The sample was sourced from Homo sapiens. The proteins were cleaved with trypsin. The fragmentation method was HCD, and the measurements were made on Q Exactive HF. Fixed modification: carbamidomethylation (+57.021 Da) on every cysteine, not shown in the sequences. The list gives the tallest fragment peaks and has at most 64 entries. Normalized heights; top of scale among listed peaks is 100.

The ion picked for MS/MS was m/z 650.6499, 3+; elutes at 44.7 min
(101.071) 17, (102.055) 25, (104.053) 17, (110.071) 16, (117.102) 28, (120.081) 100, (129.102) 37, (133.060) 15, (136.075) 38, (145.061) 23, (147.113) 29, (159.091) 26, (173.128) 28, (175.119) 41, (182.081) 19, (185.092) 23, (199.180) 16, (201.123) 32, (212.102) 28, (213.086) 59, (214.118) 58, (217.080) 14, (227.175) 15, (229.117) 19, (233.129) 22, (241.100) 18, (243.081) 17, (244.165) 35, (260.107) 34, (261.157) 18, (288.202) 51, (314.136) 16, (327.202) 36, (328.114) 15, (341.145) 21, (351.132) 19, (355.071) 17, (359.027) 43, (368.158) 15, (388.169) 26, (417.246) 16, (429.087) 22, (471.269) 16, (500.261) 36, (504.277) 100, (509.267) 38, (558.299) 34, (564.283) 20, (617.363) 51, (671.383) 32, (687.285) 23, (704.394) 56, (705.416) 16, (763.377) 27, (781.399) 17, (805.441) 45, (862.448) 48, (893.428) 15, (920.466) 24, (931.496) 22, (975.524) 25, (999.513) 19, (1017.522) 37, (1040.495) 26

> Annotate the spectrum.
175.119 (y1), 288.202 (y2), 417.246 (y3), 504.277 (y4), 617.363 (y5), 704.394 (y6), 805.441 (y7), 920.466 (y8), 1017.522 (y9), 509.267 (y9++), 145.061 (b2), 999.513 (y9-H2O), 500.261 (y9-H2O++), 314.136 (int PDT), 328.114 (int DPD), 102.055 (imm(E))

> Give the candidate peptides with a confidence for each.
GSGDTSSLIDPDTSLSELR - confident

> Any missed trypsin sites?
Zero.

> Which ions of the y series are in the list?
y1, y2, y3, y4, y5, y6, y7, y8 and y9.

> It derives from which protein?
Leucine-rich repeat flightless-interacting protein 2 (LRRFIP2, Q9Y608), residues 327 to 345.